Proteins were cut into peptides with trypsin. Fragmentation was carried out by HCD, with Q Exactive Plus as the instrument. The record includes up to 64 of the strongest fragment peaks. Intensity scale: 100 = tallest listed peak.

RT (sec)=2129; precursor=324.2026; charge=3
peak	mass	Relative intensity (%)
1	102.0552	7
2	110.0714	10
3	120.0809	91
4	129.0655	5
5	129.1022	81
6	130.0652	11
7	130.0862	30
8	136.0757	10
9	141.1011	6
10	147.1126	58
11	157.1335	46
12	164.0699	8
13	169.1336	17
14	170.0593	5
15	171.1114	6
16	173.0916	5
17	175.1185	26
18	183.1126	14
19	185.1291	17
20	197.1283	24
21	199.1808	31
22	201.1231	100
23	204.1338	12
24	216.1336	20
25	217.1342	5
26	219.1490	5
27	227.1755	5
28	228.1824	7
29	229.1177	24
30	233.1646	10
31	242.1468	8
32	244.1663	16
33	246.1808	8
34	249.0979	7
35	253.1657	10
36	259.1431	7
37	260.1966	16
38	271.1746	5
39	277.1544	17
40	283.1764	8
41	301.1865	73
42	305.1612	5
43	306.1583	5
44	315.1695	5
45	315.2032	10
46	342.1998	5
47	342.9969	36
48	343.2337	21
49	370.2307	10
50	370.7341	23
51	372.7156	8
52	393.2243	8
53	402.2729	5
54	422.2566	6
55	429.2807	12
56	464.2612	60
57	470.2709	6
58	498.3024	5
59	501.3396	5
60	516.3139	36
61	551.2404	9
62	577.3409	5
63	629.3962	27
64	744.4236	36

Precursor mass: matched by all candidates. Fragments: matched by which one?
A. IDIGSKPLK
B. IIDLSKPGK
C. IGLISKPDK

Choice B, IIDLSKPGK. Matching b and y ions: 6 for A, 11 for B and 2 for C.

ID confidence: confident
Assignments: y1-H2O = 129.1022, y1-NH3 = 130.0862, y1 = 147.1126, a2 = 199.1808, y2 = 204.1338, b2 = 227.1755, y3-H2O = 283.1764, y3 = 301.1865, y6(2+) = 315.2032, b3 = 342.1998, y7(2+) = 372.7156, y4 = 429.2807, y5-H2O = 498.3024, y5 = 516.3139, y6 = 629.3962, y7 = 744.4236